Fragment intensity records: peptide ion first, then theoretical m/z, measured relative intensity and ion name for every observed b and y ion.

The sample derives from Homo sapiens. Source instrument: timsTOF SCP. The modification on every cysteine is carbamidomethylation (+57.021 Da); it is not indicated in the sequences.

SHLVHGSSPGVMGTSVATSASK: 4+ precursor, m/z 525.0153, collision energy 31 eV
225.098	30	b2
287.658	79	b5++
305.182	43	y3
338.182	67	b3
359.685	81	b7++
392.214	78	y4
437.251	18	b4
480.238	100	b10++
493.262	43	y5
520.258	53	y11++
529.773	83	b11++
564.299	73	y6
574.310	60	b5
595.293	23	b12++
663.367	90	y7
690.345	27	y15++
718.363	29	b7
750.399	37	y8
805.395	30	b8
851.447	43	y9
908.468	51	y10
959.469	28	b10

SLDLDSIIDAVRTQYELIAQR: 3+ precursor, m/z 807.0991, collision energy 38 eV
316.150	54	b3
429.234	65	b4
487.299	100	y4
631.293	70	b6
724.404	76	y12++
838.460	78	y14++

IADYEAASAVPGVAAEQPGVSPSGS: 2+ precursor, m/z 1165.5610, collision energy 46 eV
347.156	62	y4
434.188	59	y5
533.257	39	y6
663.298	35	b6
687.331	34	y8
734.336	55	b7
815.389	43	y9
821.368	59	b8
892.405	100	b9
944.432	36	y10
991.473	36	b10
1086.506	53	y12
1145.547	45	b12
1185.575	32	y13
1339.649	49	y15

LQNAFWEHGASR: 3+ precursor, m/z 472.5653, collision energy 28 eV
242.150	85	b2
328.659	100	y6++
390.210	95	y4
495.233	92	y8++
527.268	67	y5
656.311	39	y6
842.390	65	y7